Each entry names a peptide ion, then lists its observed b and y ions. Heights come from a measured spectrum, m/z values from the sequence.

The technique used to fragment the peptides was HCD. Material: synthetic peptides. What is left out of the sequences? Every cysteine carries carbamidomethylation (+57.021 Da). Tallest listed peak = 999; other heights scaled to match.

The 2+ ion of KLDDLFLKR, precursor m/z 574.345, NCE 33
175.119 763 y1
242.186 62 b2
303.214 66 y2
357.213 104 b3
396.242 51 y6(2+)
416.298 75 y3
453.756 53 y7(2+)
472.240 93 b4
510.298 60 y8(2+)
563.366 179 y4
676.450 282 y5
791.477 280 y6
906.504 999 y7
1019.588 672 y8

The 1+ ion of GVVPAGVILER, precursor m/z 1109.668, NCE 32
175.119 999 y1
304.162 167 y2
417.246 160 y3
580.345 353 b7
693.429 209 b8
854.509 230 y8

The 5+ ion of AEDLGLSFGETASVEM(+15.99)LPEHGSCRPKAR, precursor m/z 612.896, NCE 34
175.119 102 y1
201.087 218 b2
246.156 7 y2
311.168 14 y8(3+)
316.114 326 b3
356.854 21 y9(3+)
429.198 37 b4
432.219 90 y11(3+)
437.737 13 y7(2+)
466.248 81 y8(2+)
469.914 26 y12(3+)
471.304 47 y4
486.219 64 b5
518.926 25 y13(3+)
534.778 204 y9(2+)
561.940 101 y14(3+)
594.963 66 y15(3+)
599.299 118 y10(2+)
599.304 118 b6
623.973 123 y16(3+)
647.652 49 y17(3+)
647.825 999 y11(2+)
681.335 44 y18(3+)
686.336 44 b7
704.367 238 y12(2+)
743.356 12 y20(3+)
777.885 148 y13(2+)
833.404 56 b8
842.406 204 y14(2+)
890.425 13 b9
891.941 50 y15(2+)
931.489 11 y8
935.457 86 y16(2+)
970.975 32 y17(2+)
1021.499 24 y18(2+)
1120.516 13 b11

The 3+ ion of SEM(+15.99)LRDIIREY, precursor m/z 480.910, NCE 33
182.081 642 y1
217.082 230 b2
467.225 192 y3
482.764 135 y7(2+)
487.752 76 b8(2+)
539.306 596 y8(2+)
580.309 358 y4
612.824 999 y9(2+)
677.345 302 y10(2+)
693.393 217 y5
808.420 138 y6